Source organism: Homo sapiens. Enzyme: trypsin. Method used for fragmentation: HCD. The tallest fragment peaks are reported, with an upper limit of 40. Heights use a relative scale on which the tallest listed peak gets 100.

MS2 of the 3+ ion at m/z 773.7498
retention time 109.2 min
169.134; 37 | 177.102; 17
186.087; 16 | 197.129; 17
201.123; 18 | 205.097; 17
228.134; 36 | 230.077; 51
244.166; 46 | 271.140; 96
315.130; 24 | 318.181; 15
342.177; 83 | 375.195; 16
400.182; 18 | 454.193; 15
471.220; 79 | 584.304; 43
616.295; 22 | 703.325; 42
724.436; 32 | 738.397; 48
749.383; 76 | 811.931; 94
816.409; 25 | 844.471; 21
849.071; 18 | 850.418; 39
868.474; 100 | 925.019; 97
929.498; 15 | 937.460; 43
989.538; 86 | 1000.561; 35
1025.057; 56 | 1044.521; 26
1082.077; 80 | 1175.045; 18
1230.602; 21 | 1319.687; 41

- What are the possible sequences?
  (carb)-INAELLFRPTALSTPSFSSPK
Probability correct: 99%
Next best: none

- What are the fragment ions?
  244.166 (y2) | 749.383 (y7) | 375.195 (y7(2+)) | 937.460 (y9) | 1319.687 (y13) | 738.397 (y14(2+)) | 811.931 (y15(2+)) | 868.474 (y16(2+)) | 925.019 (y17(2+)) | 989.538 (y18(2+)) | 1025.057 (y19(2+)) | 1082.077 (y20(2+)) | 271.140 (b2) | 342.177 (b3) | 471.220 (b4) | 584.304 (b5) | 1000.561 (b8) | 454.193 (b4-NH3) | 186.087 (internal-NA) | 201.123 (internal-LS) | 315.130 (internal-NAE)

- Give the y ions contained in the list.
  y2, y7, y9, y13, y14, y15, y16, y17, y18, y19 and y20.

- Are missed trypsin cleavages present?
  No missed cleavages.

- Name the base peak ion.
  The m/z 868.474 peak is y16(2+), meaning the last 16 residues (LFRPTALSTPSFSSPK), charge 2+.

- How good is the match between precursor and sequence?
  The calculated value is m/z 773.7496, and the resulting error is +0.2 ppm.